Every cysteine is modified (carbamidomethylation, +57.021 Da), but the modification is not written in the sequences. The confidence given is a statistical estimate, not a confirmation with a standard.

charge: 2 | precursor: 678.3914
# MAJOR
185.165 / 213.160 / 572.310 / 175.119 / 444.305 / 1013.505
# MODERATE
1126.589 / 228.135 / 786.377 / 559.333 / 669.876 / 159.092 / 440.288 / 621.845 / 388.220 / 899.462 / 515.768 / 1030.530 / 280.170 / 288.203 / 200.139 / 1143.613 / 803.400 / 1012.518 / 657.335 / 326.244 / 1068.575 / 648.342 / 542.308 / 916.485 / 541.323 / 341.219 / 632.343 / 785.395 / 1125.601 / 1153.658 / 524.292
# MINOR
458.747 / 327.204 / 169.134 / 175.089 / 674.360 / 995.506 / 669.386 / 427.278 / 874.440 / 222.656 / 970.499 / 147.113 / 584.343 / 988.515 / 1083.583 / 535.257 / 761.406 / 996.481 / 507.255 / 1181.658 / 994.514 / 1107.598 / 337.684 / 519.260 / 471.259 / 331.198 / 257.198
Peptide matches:
1. LVINIEDDRIR (prob. 90%)
Monoisotopic mass: 1354.7569 Da
Mass error: +8.4 ppm
Cleavages seen: 10 of 10
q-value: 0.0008
Cleavage: one end was not made by the enzyme
Assigned peaks: y1 175.119, a2 185.165, int. IN-CO 200.139, b2 213.160, int. IN 228.135, y2 288.203, b3 326.244, int. VIN 327.204, y5++ 337.684, int. INI 341.219, y3-NH3 427.278, b4 440.288, y3 444.305, y7++ 458.747, y8-NH3++ 507.255, y8++ 515.768, y4-H2O 541.323, y4-NH3 542.308, y4 559.333, y9++ 572.310, y10++ 621.845, y5-NH3 657.335, prec-H2O++ 669.386, prec-NH3++ 669.876, y5 674.360, y6-H2O 785.395, y6-NH3 786.377, y6 803.400, y7-NH3 899.462, y7 916.485, y8-H2O 1012.518, y8-NH3 1013.505, y8 1030.530, b9 1068.575, y9-H2O 1125.601, y9-NH3 1126.589, y9 1143.613, a10 1153.658, b10 1181.658

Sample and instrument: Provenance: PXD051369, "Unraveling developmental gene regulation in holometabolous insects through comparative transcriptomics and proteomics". This one is from Bombyx mori. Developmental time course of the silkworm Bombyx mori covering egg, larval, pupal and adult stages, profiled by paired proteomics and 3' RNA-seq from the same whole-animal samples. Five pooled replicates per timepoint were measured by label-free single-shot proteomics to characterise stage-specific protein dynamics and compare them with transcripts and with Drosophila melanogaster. Recorded for this sample: material: whole animal; time: egg, freshly laid (white); stage: egg. Protease: trypsin. MS instrument: Orbitrap Exploris 480 | fragmentation: HCD.